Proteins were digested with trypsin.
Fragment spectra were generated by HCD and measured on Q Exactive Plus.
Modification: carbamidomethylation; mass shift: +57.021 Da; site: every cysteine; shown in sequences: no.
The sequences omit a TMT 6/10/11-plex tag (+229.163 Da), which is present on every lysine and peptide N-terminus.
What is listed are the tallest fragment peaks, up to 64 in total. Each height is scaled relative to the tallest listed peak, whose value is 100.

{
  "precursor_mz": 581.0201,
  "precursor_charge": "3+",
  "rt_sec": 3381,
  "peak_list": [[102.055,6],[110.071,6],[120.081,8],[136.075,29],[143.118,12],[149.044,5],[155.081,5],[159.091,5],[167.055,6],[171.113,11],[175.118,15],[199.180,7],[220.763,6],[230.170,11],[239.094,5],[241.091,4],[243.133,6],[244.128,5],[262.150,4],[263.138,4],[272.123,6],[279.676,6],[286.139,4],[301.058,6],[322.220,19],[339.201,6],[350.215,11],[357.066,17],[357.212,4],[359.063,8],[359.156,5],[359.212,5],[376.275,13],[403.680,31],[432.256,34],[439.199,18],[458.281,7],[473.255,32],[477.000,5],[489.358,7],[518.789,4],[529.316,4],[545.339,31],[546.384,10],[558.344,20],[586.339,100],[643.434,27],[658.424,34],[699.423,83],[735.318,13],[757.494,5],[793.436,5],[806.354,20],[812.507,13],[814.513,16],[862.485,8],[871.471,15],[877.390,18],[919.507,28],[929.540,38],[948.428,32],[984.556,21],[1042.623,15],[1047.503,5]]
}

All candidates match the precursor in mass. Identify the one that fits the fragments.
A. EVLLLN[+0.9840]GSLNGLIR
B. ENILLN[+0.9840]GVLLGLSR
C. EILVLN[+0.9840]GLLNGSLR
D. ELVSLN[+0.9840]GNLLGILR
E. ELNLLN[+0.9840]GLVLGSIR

Best fit: B

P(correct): 0.99
Peak labels: 175.118 is y1; 262.150 is y2; 432.256 is y4; 545.339 is y5; 658.424 is y6; 757.494 is y7; 814.513 is y8; 929.540 is y9; 1042.623 is y10; 359.212 is b1; 473.255 is b2; 586.339 is b3; 699.423 is b4; 812.507 is b5; 984.556 is b7; 558.344 is a3; 143.118 is internal LG-28; 171.113 is internal LG; 272.123 is internal N[+0.9840]GV; 286.139 is internal LN[+0.9840]G; 102.055 is imm(E); 230.170 is cleaved tag